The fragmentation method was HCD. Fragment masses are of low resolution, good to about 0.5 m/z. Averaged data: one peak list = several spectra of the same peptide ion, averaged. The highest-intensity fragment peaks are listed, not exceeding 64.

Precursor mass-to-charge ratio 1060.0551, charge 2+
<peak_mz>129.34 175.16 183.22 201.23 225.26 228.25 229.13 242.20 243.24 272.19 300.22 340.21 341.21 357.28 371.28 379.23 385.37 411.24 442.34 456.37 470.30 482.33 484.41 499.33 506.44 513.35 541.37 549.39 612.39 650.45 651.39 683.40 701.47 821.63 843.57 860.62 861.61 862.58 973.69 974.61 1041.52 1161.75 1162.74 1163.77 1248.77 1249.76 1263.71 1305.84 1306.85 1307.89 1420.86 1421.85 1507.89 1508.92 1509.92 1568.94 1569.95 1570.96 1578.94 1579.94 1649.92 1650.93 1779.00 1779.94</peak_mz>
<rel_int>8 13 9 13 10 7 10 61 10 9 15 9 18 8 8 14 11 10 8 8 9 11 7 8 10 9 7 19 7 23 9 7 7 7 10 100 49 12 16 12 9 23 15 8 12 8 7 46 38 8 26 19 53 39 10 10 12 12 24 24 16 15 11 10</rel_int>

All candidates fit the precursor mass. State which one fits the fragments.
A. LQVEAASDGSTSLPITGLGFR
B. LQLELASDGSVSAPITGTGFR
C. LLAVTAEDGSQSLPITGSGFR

Candidate A: LQVEAASDGSTSLPITGLGFR. The number of matched b and y ions is 20 for A, 5 for B and 7 for C.

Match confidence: 0.99
Labelled peaks:
  175.16 y1
  225.26 b2-NH3
  242.20 b2
  341.21 b3
  379.23 y3
  442.34 a4
  470.30 b4
  513.35 a5
  541.37 b5
  549.39 y5
  612.39 b6
  650.45 y6
  651.39 y6+i
  843.57 y8-NH3 or a9
  860.62 y8
  861.61 y8+i
  973.69 y9
  974.61 y9+i
  1041.52 b11-H2O
  1161.75 y11
  1162.74 y11+i
  1248.77 y12
  1249.76 y12+i
  1305.84 y13
  1306.85 y13+i
  1420.86 y14
  1421.85 y14+i
  1507.89 y15
  1508.92 y15+i
  1578.94 y16
  1579.94 y16+i
  1649.92 y17
  1650.93 y17+i
  1779.00 y18
  1779.94 y18+i